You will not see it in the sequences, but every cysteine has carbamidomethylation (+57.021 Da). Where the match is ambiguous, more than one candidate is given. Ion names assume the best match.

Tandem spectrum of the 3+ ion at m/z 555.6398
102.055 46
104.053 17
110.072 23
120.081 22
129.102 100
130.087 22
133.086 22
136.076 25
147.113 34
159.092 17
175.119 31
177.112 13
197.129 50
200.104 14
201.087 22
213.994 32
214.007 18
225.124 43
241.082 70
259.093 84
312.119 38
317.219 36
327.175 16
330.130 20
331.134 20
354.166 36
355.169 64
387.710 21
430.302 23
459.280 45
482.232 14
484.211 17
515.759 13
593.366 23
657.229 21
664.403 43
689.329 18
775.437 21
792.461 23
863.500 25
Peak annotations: y1 +K (147.113) | y3 +GL (317.219) | y4 +I (430.302) | y5 +Y (593.366) | y6 +A (664.403) | y7 +Q (792.461) | y8 +A (863.500) | b6 (689.329) | y1-H2O (129.102) | y1-NH3 (130.087) | y7-NH3 (775.437) | imm E (102.055) | imm M (104.053) | imm Y (136.076)
Top hit: MKDKGEIAQAYIGLK, probability 99%
Calculated monoisotopic mass: 1663.8967 Da | Intensity explained: 37% | Bond coverage: 8 of 14 | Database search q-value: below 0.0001 | Protein: Unconventional myosin-Va (MYO5A, Q9Y4I1) | Observed mass: 1663.898 Da | Order not shown by the fragments: M1-E6, G13-L14

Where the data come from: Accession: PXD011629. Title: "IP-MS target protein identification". The sample: material: SDS-PAGE gel band of immunoprecipitate; treatment: immunoprecipitation with monoclonal antibody; extract: antibody pull-down, in-gel digest. Digestion: trypsin. The technique used to fragment the peptides was HCD.